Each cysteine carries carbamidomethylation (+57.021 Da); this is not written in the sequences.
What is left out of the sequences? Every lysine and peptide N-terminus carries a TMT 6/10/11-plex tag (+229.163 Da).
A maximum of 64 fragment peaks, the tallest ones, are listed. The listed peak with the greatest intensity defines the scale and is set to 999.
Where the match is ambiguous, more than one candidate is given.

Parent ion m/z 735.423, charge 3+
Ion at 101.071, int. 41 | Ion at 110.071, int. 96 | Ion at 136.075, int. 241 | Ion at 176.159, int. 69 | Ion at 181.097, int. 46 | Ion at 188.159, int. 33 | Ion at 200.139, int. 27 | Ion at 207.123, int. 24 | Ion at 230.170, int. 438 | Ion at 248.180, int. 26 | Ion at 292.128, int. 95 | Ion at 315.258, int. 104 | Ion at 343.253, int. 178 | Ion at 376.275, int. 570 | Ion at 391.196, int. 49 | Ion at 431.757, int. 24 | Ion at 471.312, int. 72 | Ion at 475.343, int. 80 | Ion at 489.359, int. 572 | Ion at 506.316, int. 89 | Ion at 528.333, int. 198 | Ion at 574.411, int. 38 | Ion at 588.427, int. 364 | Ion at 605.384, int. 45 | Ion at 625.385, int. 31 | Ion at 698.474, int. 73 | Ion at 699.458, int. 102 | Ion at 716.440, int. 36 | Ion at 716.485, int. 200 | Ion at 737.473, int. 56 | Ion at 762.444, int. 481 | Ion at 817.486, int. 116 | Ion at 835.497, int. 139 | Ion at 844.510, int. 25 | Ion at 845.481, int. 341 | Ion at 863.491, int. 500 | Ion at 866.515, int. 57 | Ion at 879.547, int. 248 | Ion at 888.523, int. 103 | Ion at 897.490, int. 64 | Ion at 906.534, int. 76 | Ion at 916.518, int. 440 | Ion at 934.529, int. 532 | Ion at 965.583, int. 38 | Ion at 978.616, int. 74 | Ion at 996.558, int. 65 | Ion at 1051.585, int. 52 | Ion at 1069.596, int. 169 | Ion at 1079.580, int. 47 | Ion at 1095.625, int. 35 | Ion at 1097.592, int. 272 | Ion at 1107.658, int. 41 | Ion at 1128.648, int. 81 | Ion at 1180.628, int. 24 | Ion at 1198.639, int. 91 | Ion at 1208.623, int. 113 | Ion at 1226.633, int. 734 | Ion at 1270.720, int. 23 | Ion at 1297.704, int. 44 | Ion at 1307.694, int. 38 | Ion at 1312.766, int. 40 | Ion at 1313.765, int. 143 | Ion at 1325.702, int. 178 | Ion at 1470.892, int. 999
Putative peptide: LQGPHTAYEVYQVLK 99%
Mods: only the fixed ones; Calculated mass: 2203.2407 Da; Explained intensity: 77%; Protein's organism: Nematostella vectensis; Observed mass: 2203.247 Da; Order taken from the database: none
What each peak is: 101.071 immonium Q; 110.071 immonium H; 136.075 immonium Y; 230.170 whole tag; 292.128 int(YQ); 315.258 a1; 343.253 b1; 376.275 y1; 391.196 int(VYQ); 471.312 b2; 489.359 y2; 528.333 b3; 588.427 y3; 625.385 b4; 698.474 y4-H2O; 699.458 y4-NH3; 716.485 y4; 762.444 b5; 835.497 a6; 845.481 b6-H2O; 863.491 b6; 879.547 y5; 906.534 a7; 916.518 b7-H2O; 934.529 b7; 978.616 y6; 1069.596 a8; 1079.580 b8-H2O; 1097.592 b8; 1107.658 y7; 1198.639 a9; 1208.623 b9-H2O; 1226.633 b9; 1270.720 y8; 1297.704 a10; 1307.694 b10-H2O; 1325.702 b10

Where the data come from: The biological material was derived from Nematostella vectensis. Experimental condition: material: decellularized mesoglea (extracellular matrix). The digest was prepared with trypsin. The mass spectrometer was Q Exactive.